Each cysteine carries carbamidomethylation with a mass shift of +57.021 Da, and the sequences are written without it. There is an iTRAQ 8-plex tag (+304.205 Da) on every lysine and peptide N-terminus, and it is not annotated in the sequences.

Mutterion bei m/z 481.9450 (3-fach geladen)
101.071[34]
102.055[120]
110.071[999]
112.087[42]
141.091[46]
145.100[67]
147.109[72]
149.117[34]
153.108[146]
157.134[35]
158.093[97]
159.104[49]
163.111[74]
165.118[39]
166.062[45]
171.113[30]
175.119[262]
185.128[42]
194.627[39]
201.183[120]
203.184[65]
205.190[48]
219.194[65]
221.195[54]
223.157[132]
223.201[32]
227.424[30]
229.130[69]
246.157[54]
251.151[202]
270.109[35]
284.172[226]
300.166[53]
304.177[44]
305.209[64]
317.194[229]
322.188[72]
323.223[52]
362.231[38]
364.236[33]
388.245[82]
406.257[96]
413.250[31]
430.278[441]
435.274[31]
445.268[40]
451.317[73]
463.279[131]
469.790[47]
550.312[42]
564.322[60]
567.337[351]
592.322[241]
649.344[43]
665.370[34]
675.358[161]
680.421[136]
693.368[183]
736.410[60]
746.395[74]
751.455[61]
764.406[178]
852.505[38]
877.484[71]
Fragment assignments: Imm-H = 110.071, y(4) = 430.278, y(5) = 567.337, y(1) = 175.119, b(3) = 592.322, y(3) = 317.194, y(5)++ = 284.172, LH internal = 251.151, b(4) = 693.368, b(5) = 764.406, b(4)-H2O = 675.358, y(6) = 680.421, LH-CO internal = 223.157, b(2) = 463.279, Imm-E = 102.055, y(1)-NH3 = 158.093, b(1) = 406.257, b(5)-H2O = 746.395, ALH internal = 322.188, b(6) = 877.484, y(2)-NH3 = 229.130, y(7) = 751.455, a(5) = 736.410, b(8)++ = 564.322, y(2) = 246.157, y(3)-NH3 = 300.166, Imm-R-NH3 = 112.087, AL internal = 185.128, y(5)-NH3 = 550.312, b(2)-H2O = 445.268, y(8) = 852.505, AL-CO internal = 157.134, LHL internal = 364.236, y(4)-NH3 = 413.250, ALHL internal = 435.274
Call: TGETALHLAAR, 0.99
Mods: only the fixed ones
Formula: C55[13C]7H106N19[15N]O19
Error: -1.1 ppm
Explained intensity: 76%
Bonds covered: 10 of 10
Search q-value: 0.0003
Residues whose order the peaks leave open: none

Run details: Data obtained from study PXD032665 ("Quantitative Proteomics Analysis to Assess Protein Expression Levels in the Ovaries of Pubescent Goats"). The sample analysed here came from Capra hircus. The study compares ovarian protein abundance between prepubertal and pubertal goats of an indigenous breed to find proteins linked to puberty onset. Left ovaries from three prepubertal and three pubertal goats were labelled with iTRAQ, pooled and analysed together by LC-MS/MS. The sample: strain: Anhui white goat; material: ovary; itraq mix: prepubertal and pubertal ovaries. Proteins were subjected to digestion with trypsin. Acquisition instrument: Q Exactive HF.